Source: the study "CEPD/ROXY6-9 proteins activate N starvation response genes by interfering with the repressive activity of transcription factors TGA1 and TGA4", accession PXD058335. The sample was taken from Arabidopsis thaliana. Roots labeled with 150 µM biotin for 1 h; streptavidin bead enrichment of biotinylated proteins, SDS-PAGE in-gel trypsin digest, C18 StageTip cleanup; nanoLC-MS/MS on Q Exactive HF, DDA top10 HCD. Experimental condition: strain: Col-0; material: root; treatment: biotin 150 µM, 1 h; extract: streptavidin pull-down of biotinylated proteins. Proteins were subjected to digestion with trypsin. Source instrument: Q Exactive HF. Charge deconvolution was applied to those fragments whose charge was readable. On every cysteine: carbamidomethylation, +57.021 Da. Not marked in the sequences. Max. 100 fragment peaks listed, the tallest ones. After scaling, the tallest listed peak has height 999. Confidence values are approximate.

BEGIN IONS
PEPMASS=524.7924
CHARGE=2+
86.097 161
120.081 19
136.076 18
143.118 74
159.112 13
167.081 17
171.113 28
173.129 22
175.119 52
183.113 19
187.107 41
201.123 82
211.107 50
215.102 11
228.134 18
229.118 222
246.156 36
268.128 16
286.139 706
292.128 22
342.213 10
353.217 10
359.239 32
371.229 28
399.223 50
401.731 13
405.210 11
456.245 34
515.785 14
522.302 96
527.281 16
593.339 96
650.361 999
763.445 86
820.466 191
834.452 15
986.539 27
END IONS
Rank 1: (fo)-TVGIGAYLAR - 85% or anything else - 15%
Molecular formula: C47H77N13O14; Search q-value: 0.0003
Explained peaks:
- y1+, 175.119
- y2+, 246.156
- y3+, 359.239
- y4+, 522.302
- y5+, 593.339
- y6+, 650.361
- y7+, 763.445
- y8+, 820.466
- b2+, 229.118
- b3+, 286.139
- b4+, 399.223
- b5+, 456.245
- b6+, 527.281
- y3-NH3+, 342.213
- b2-H2O+, 211.107
- b3-H2O+, 268.128
- a2+, 201.123
- a4+, 371.229
- p-H2O++, 515.785
- internal GI-CO, 143.118
- internal GI, 171.113
- internal GIG, 228.134
- internal GAY, 292.128
- internal IGAY, 405.210
- immonium L/I, 86.097
- immonium Y, 136.076